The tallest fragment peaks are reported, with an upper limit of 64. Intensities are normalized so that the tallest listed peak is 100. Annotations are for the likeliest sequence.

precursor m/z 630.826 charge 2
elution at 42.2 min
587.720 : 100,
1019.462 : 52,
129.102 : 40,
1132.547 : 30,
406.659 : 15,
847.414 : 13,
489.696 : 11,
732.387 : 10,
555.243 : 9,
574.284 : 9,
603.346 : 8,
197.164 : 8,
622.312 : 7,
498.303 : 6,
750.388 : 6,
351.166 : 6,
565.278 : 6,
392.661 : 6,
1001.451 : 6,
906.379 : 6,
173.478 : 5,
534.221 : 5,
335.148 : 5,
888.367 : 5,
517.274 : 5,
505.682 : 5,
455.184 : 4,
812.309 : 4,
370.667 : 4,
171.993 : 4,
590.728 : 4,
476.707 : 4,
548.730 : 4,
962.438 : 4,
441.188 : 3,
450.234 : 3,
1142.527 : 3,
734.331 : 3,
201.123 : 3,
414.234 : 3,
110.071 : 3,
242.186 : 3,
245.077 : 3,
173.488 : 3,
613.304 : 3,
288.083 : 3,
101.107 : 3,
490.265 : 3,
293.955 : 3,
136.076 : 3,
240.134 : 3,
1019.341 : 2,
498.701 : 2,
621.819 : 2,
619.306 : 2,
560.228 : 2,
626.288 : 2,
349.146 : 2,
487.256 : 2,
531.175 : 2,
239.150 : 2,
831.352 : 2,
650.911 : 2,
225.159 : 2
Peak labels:
y5	603.346
y6	732.387
y7	847.414
y8	962.438
y9	1019.462
y10	1132.547
b2	242.186
b4	414.234
b10++	565.278
y4-NH3	487.256
y9-H2O	1001.451
b2-NH3	225.159
a1	101.107
precursor-H2O++	621.819
precursor-NH3++	622.312
int(GDD)	288.083
Rank 1: KLGDDEVRTDL (confidence 0.99)
Mods: none
Chemical formula: C52H89N15O21
Monoisotopic mass: 1259.6357 Da
Backbone bonds with an ion: 7 of 10
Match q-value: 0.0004
Species: Homo sapiens
Stretches of unproven order: V7-D10

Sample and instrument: The origin of the sample is Homo sapiens. Sample conditions: run type: fraction series; strain: SK-N-MC expressing HLA-A*02:01; material: cells; health: Ewing sarcoma; treatment: interferon gamma; dose: 100 IU/mL; time: 24 h; extract: HLA class I peptides (bb7.2 immunoprecipitation); fraction: 6. Prep note: protease digestion skipped. Fragmentation was carried out by HCD, with Orbitrap Fusion as the instrument.